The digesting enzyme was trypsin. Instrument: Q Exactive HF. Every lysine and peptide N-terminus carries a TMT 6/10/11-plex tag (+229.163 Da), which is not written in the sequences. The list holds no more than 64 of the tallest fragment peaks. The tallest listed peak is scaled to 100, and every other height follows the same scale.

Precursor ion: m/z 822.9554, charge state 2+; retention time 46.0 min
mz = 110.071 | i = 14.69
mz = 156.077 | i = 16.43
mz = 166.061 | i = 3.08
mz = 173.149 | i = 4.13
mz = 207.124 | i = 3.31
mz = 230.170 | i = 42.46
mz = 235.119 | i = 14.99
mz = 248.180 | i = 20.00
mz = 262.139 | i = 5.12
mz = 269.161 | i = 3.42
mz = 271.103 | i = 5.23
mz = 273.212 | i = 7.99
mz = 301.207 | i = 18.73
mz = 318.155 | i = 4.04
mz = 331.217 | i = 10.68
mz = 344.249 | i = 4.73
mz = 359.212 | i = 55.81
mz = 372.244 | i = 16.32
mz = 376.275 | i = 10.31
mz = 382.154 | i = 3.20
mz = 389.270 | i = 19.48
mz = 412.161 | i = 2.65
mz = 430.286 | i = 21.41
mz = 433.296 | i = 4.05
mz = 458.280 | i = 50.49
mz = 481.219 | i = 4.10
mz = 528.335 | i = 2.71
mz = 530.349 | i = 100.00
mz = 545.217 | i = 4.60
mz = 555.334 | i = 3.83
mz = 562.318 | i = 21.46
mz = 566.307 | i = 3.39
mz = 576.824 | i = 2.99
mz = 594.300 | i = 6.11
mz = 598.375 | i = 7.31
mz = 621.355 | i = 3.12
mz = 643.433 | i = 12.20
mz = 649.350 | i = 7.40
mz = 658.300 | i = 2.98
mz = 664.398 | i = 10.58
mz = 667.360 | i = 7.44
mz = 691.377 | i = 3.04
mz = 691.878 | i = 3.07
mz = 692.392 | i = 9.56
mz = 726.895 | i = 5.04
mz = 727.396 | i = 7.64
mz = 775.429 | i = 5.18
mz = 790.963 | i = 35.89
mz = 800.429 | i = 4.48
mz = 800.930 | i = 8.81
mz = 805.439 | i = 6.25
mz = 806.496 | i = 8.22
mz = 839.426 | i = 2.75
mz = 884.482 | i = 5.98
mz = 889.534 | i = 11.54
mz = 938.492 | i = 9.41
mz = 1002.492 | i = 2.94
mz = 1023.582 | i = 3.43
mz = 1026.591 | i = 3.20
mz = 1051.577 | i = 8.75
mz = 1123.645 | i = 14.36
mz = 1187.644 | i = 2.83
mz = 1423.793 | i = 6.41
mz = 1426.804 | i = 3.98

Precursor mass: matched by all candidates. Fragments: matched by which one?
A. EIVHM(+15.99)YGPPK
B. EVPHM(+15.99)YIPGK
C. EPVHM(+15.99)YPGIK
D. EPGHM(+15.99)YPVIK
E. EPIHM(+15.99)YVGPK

B = EVPHM(+15.99)YIPGK.

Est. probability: 99%
Assigned peaks:
y3: 530.349
b1: 359.212
b2: 458.280
whole tag: 230.170
prec-CH4SO++: 790.963
a2: 430.286
internal PH: 235.119
imm(H): 110.071
y8-CH4SO: 1123.645
y4: 643.433
y6-CH4SO: 889.534
a1: 331.217
a4: 664.398
y1: 376.275
b4: 692.392
b6-CH4SO: 938.492
b7-CH4SO: 1051.577
y5: 806.496
b5-CH4SO: 775.429
internal PHM(+15.99)Y: 545.217
internal VPHM(+15.99): 481.219
y2: 433.296
b3: 555.334
internal PH-CO: 207.124
internal PHM(+15.99): 382.154
y7-CH4SO: 1026.591
internal PHM(+15.99)YI: 658.300
b6: 1002.492
y8: 1187.644
b5: 839.426